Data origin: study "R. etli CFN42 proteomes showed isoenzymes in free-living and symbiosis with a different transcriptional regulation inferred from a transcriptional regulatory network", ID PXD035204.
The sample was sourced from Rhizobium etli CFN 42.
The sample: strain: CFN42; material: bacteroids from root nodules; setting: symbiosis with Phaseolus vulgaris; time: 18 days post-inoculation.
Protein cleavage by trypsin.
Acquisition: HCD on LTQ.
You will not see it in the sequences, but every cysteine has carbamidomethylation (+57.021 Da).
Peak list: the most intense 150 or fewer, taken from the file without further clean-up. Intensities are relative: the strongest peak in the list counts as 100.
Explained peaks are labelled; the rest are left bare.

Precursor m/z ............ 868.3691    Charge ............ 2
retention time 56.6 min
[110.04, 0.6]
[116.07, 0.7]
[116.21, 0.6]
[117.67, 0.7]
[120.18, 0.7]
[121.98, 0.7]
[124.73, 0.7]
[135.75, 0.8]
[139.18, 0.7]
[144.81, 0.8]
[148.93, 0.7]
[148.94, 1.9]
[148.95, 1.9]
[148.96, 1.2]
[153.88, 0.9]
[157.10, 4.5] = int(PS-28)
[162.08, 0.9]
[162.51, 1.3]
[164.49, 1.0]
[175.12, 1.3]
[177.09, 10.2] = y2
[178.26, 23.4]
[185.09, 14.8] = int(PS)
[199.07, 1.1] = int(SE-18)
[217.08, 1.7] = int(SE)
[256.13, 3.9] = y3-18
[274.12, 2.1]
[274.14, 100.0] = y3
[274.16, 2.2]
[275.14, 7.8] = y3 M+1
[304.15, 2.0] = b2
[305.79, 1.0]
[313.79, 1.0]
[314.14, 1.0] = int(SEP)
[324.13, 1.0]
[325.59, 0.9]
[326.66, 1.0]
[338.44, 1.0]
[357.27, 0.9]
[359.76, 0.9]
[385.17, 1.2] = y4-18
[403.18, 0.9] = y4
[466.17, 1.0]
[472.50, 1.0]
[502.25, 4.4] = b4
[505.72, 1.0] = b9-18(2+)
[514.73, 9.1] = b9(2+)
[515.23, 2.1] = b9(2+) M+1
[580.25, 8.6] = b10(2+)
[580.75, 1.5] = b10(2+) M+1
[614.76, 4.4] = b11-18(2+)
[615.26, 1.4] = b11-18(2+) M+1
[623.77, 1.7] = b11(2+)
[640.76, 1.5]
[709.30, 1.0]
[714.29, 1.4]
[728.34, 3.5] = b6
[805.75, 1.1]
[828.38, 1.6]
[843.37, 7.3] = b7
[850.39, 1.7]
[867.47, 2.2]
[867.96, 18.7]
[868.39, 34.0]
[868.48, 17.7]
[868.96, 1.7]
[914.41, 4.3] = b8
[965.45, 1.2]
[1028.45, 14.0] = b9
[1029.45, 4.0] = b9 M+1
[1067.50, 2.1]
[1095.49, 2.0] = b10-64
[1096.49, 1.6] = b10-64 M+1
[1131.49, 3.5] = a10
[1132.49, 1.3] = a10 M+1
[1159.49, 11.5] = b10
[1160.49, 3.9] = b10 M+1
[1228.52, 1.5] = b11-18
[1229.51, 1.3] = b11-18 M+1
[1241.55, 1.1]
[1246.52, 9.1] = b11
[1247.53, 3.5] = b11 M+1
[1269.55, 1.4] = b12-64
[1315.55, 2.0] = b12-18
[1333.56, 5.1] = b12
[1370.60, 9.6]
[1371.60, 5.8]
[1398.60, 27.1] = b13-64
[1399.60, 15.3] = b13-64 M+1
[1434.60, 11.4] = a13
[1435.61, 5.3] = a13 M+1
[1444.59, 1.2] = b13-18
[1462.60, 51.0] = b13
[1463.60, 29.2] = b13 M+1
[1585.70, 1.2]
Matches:
- M[Oxidation]RPTPEDANMSSEPSA (99%)
Backbone bonds with an ion: 11 of 15 | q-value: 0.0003 | Residues the ladder does not order: M1-R2, P3-T4, P5-E6, S15-A16